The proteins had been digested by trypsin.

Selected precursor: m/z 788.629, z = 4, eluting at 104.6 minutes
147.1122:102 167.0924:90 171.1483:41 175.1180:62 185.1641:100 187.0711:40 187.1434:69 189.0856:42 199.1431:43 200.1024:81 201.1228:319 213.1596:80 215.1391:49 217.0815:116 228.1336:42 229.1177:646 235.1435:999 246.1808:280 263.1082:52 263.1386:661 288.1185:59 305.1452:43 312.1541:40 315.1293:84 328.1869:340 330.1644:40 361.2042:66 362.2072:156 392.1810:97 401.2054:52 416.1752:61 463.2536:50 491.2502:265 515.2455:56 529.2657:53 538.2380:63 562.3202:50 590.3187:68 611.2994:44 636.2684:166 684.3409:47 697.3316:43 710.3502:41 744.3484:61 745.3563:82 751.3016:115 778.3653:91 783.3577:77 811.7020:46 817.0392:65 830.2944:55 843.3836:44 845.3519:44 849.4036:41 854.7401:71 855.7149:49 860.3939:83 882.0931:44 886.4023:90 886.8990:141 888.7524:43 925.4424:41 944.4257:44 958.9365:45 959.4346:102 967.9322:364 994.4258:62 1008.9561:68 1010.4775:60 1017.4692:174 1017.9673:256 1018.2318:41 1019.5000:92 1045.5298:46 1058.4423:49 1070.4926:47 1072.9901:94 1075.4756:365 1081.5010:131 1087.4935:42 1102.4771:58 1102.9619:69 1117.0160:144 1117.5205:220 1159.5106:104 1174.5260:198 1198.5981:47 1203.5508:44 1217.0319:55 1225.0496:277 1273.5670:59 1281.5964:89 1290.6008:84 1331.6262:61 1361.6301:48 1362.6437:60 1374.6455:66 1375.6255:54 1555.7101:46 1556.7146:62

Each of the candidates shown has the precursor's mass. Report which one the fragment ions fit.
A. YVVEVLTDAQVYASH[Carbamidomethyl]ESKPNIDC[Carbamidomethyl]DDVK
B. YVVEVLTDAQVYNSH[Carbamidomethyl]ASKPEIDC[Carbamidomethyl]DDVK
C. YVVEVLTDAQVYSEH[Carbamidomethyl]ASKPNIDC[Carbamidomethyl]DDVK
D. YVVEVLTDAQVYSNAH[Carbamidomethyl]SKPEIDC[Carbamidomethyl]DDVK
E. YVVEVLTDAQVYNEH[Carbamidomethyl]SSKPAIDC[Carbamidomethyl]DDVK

C (YVVEVLTDAQVYSEH[Carbamidomethyl]ASKPNIDC[Carbamidomethyl]DDVK).

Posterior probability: 0.85
Assignments: y1+ 147.11 | y2+ 246.18 | y3+ 361.20 | y5+ 636.27 | y6+ 751.30 | y9+ 1075.48 | y9++ 538.24 | y10+ 1203.55 | y11+ 1290.60 | y12+ 1361.63 | y13+ 1555.71 | y13++ 778.37 | y15++ 886.40 | y16++ 967.93 | y17++ 1017.47 | y18++ 1081.50 | y19++ 1117.02 | y20++ 1174.53 | y20+++ 783.36 | y21++ 1225.05 | y21+++ 817.04 | y22++ 1281.60 | y22+++ 854.74 | b2+ 263.14 | b3+ 362.21 | b4+ 491.25 | b5+ 590.32 | y9-NH3+ 1058.44 | y11-NH3+ 1273.57 | y16-H2O++ 958.94 | y16-NH3++ 959.43 | y17-NH3++ 1008.96 | y18-NH3++ 1072.99 | a2+ 235.14 | a4+ 463.25 | a5+ 562.32 | internal VV-CO 171.15 | internal VL-CO 185.16 | internal DA 187.07 | internal LT-CO 187.14 | internal TD-CO 189.09 | internal VV 199.14 | internal AQ 200.10 | internal VE-CO 201.12 | internal VL 213.16 | internal LT 215.14 | internal TD 217.08 | internal QV 228.13 | internal VE 229.12 | internal TDA 288.12 | internal LTD-H2O 312.15 | internal DAQ 315.13 | internal VVE 328.19 | internal LTD 330.16 | internal LTDA 401.21 | internal TDAQ 416.18 | y15++ isotope 886.90 | y17++ isotope 1017.97 | y19++ isotope 1117.52 | y12+ isotope 1362.64 | y13+ isotope 1556.71